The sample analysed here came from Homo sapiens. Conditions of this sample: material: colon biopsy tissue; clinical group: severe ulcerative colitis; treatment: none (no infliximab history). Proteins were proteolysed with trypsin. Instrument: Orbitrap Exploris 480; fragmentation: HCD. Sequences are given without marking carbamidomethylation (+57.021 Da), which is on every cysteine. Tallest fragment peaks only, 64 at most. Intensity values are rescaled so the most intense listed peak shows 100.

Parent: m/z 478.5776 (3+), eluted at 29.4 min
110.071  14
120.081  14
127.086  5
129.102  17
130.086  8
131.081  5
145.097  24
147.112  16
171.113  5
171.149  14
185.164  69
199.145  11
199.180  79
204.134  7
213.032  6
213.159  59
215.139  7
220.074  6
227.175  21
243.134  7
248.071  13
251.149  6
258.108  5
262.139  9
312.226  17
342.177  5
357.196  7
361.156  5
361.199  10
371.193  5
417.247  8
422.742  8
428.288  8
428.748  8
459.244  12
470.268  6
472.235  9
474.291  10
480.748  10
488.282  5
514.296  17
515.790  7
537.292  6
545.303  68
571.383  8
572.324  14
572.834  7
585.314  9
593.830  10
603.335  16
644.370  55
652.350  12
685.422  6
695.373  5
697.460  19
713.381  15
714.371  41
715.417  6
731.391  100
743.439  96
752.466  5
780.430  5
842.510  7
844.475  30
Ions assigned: 147.112: y_1+ +K, 695.373: y_5+, 480.748: y_7++ +HQ, 537.292: y_8++ +L, 593.830: y_9++ +L, 248.071: b_2+ +SC, 361.156: b_3+ +L, 129.102: y_1-H2O+, 130.086: y_1-NH3+, 472.235: y_7-NH3++, 585.314: y_9-NH3++, 220.074: a_2+, 110.071: immonium H, 120.081: immonium F
Top candidate: SCLLHQFTEK(carb)K
Estimated confidence: 0.40
Precursor neutral mass: 1432.711 Da